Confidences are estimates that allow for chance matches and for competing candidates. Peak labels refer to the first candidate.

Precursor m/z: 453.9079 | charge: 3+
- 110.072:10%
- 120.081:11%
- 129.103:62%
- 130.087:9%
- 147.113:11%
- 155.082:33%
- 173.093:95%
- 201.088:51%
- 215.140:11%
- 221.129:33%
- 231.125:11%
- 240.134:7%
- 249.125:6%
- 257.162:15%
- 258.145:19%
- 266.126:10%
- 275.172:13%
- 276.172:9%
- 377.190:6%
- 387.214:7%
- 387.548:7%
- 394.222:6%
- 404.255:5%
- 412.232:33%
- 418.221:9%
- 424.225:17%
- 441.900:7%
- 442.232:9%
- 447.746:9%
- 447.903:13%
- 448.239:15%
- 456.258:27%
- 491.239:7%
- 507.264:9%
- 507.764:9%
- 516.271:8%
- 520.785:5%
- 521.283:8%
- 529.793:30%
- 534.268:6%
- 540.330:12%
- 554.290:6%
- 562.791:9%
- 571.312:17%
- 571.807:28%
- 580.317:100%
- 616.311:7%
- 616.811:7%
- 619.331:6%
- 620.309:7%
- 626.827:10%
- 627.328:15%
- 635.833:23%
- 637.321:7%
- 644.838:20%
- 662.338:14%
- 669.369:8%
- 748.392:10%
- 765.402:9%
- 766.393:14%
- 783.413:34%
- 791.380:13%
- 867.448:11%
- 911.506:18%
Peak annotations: 147.113 = y1 +K; 275.172 = y2 +Q; 412.232 = y3 +H; 540.330 = y4 +K; 669.369 = y5 +E; 783.413 = y6 +N; 911.506 = y7 +K; 456.258 = y7(2+); 529.793 = y8(2+) +F; 580.317 = y9(2+) +T; 387.214 = y9(3+); 644.838 = y10(2+) +E; 201.088 = b2 +AE; 129.103 = y1-18; 130.087 = y1-17; 257.162 = y2-18; 258.145 = y2-17; 394.222 = y3-18; 765.402 = y6-18; 766.393 = y6-17; 447.746 = y7-17(2+); 520.785 = y8-18(2+); 521.283 = y8-17(2+); 571.312 = y9-18(2+); 571.807 = y9-17(2+); 635.833 = y10-18(2+); 534.268 = b9-18(2+); 173.093 = a2; 447.903 = parent-18(3+); 221.129 = internal TF-28; 249.125 = internal TF; 266.126 = internal HQ; 276.172 = internal FK; 110.072 = Imm-H; 120.081 = Imm-F; 387.548 = y9(3+) M+1; 448.239 = parent-18(3+) M+1
Top hit: AETFKNEKHQK (0.99)
Molecular formula: C59H94N18O19
Error: +5.6 ppm
Intensity explained: 75%
Backbone bonds with an ion: 10 of 10
Precursor neutral mass: 1358.702 Da
Order taken from the database: none

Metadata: Sampled organism(s): Homo sapiens. The fragments were produced by HCD.